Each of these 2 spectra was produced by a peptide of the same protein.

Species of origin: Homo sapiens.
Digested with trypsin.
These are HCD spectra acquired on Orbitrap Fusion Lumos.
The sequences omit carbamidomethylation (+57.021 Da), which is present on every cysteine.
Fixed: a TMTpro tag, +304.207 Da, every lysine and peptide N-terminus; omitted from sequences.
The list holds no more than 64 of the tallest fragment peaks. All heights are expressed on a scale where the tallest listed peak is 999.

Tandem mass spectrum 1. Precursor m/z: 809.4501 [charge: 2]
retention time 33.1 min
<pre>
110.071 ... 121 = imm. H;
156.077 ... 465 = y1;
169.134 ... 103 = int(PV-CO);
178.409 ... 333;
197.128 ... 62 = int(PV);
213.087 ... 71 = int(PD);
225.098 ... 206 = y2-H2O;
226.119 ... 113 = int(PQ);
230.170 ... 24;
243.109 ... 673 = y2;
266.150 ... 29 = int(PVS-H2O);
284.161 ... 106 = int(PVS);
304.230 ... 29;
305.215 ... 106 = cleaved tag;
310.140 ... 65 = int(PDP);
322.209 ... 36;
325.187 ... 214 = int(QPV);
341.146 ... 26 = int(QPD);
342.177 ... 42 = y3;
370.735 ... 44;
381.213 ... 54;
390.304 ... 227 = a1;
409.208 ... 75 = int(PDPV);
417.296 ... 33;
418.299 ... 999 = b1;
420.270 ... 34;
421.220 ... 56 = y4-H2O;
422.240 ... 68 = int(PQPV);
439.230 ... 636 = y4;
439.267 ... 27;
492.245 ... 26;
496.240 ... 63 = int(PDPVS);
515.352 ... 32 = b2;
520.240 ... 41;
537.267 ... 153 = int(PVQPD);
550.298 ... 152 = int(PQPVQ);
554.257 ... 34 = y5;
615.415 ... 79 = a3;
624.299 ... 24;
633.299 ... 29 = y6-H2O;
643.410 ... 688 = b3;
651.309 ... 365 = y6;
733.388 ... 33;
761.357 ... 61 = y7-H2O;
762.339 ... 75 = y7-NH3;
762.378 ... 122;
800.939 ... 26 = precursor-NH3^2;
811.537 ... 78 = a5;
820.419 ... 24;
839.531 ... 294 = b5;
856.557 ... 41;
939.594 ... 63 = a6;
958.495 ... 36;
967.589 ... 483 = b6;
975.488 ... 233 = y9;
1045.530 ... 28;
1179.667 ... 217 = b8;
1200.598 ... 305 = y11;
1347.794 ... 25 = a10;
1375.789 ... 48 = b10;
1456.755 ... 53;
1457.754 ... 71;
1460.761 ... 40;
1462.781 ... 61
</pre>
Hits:
#1 LPQPVQPDPVSH	firm, 99%

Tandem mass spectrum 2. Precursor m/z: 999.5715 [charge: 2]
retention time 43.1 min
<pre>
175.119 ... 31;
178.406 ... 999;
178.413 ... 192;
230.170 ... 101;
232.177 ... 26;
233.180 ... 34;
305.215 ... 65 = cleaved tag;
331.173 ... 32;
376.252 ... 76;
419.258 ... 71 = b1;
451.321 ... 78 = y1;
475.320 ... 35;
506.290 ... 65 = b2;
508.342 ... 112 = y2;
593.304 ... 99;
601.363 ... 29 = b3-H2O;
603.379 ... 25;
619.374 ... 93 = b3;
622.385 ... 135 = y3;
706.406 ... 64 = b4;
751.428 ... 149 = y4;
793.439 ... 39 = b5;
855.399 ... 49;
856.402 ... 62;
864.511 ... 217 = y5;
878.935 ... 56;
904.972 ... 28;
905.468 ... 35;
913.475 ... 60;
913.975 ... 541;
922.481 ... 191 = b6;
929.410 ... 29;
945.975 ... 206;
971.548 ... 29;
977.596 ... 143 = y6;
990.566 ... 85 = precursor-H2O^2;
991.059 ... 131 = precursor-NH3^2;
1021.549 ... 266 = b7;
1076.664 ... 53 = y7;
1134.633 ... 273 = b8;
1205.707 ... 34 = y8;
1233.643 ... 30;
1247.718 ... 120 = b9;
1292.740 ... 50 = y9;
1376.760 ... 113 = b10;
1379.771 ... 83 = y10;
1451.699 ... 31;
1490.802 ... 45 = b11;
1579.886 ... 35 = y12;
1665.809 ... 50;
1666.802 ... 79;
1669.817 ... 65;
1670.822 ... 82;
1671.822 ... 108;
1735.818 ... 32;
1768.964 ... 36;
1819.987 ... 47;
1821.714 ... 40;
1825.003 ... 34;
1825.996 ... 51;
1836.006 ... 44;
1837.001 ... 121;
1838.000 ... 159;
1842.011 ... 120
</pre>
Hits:
#1 NSLSSEVILENGK	firm, 99%

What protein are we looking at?
Integrin beta-1 (ITGB1, P05556).

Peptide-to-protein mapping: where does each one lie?
NSLSSEVILENGK (376-388), LPQPVQPDPVSH (679-690).

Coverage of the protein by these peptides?
25 of 798 residues covered (3%).